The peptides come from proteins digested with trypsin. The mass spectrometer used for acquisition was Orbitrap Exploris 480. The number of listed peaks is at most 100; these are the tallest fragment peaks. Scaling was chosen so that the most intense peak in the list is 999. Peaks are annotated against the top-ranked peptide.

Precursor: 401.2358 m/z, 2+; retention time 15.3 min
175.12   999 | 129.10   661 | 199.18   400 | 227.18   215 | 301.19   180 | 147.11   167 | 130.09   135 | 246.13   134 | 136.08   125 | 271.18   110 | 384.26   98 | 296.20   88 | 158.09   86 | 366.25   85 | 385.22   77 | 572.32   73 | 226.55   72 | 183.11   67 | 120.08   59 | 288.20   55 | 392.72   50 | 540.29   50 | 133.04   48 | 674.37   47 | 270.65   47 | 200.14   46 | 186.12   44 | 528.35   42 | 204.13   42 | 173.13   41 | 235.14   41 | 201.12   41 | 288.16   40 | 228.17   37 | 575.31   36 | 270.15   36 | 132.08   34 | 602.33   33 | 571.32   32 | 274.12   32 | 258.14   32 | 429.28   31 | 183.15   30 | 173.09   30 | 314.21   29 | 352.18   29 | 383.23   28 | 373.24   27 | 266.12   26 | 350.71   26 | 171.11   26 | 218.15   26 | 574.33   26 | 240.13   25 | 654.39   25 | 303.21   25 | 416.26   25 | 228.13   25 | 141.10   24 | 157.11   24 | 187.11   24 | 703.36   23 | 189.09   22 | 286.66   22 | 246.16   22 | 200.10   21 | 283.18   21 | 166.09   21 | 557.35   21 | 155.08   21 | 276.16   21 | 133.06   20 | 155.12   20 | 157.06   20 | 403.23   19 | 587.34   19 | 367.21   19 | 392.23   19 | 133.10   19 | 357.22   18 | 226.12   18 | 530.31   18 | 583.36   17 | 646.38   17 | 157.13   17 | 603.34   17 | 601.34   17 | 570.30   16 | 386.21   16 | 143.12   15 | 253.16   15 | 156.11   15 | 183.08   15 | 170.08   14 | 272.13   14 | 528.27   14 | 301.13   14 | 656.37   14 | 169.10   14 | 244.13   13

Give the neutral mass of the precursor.
Evaluating 2 × (m/z − 1.00728) gives 800.457 Da.

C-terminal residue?
Lysine [K].

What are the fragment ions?
- y1, 147.11
- y2, 204.13
- y3, 301.19
- y4, 429.28
- y5, 528.35
- b2, 274.12
- y1-H2O, 129.10
- y1-NH3, 130.09
- y2-H2O, 186.12
- y2-NH3, 187.11
- y3-H2O, 283.18
- a1, 133.04
- a2, 246.13
- parent-H2O++, 392.23
- parent-NH3++, 392.72

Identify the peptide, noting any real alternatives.
C[+57.0215]LVKPGK
Estimated probability: 98%